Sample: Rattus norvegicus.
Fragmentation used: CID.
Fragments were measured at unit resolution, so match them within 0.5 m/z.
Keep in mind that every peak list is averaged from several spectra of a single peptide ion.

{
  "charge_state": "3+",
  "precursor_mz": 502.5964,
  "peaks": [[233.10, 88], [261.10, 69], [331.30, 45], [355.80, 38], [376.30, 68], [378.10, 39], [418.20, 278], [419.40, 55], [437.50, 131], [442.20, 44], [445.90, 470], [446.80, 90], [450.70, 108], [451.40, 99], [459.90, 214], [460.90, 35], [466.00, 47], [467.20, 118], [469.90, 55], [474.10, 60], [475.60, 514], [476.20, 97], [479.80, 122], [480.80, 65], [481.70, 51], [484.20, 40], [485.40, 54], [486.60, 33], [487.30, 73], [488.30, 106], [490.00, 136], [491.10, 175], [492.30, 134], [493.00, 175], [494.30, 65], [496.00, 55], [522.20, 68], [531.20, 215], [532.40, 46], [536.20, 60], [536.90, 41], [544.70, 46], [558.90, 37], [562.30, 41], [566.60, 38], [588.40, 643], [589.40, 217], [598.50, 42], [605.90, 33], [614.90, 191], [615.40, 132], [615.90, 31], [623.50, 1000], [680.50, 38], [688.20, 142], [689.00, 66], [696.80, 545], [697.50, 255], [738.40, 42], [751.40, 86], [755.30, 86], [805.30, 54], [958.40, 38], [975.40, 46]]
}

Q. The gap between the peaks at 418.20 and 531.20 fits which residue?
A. Here the gap is 113.00, a match for leucine or isoleucine (L/I) with its residue mass of 113.08.

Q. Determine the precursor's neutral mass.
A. (m/z − 1.00728) × 3 = 1504.767 Da.

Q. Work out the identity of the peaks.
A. 331.30 [y3] | 418.20 [y4] | 531.20 [y5] | 751.40 [y7] | 376.30 [y7^2] | 623.50 [y11^2] | 696.80 [y12^2] | 261.10 [b2] | 755.30 [b6] | 459.90 [b7^2] | 975.40 [b8] | 488.30 [b8^2] | 544.70 [b9^2] | 680.50 [b12^2] | 494.30 [b4-18] | 450.70 [b7-18^2] | 233.10 [a2] | 588.40 [y6 or b10^2] | 419.40 [y4+i]

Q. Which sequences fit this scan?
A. IFNHENYGLSIAK (0.99)

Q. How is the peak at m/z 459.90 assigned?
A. The ion observed at m/z 459.90 is b7^2. It represents the first 7 residues (IFNHENY), charge 2+.

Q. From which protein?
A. Dimethylaniline monooxygenase [N-oxide-forming] 4 (Fmo4, Q8K4B7), residues 262 to 274.

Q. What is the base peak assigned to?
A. The peak at m/z 623.50 is y11^2: the last 11 residues (NHENYGLSIAK), charge 2+.

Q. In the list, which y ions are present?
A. y3, y4, y5, y7, y11 and y12.